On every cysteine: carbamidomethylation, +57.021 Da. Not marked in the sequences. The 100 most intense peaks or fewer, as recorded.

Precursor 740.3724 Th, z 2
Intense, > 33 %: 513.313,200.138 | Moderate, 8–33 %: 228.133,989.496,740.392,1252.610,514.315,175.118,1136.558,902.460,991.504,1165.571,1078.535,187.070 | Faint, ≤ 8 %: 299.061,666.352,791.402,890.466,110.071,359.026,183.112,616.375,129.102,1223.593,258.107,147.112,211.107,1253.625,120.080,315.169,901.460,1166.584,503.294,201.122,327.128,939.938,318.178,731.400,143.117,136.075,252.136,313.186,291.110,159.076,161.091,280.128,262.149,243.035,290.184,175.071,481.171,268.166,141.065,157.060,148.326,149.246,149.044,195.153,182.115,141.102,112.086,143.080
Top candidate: NLSSSTVYDPGLAR
Match probability: 0.99
Molecular formula: C63H102N18O23 | Precursor neutral mass: 1478.730 Da | Order not fixed by the main ion series: N1-L2, Y8-D9, P10-A13
Marked peaks:
513.313,y5
200.138,a2
228.133,b2
1252.610,y12
514.315,y5 isotope
175.118,y1
991.504,y9
1165.571,y11
1078.535,y10
791.402,y7
890.466,y8
183.112,internal LS-H2O
211.107,b2-NH3
315.169,b3
1166.584,y11 isotope
201.122,internal LS
136.075,Imm-Y
175.071,internal SS
268.166,internal PGL
157.060,internal SS-H2O
112.086,Imm-R-NH3

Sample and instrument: The material is from Arabidopsis thaliana. Recorded for this sample: genotype: PRR9:PRR9-GFP transgenic; material: seedlings; treatment: blue light 40 µmol m-2 s-1; time: 5 h blue light from ZT0 (ZT5); medium: MS medium with 3% sucrose; extract: GFP-Trap immunoprecipitation of PRR9-GFP, on-bead trypsin digest. The enzyme used for digestion was trypsin. Mass spectrometer Orbitrap Fusion Lumos, fragmentation HCD.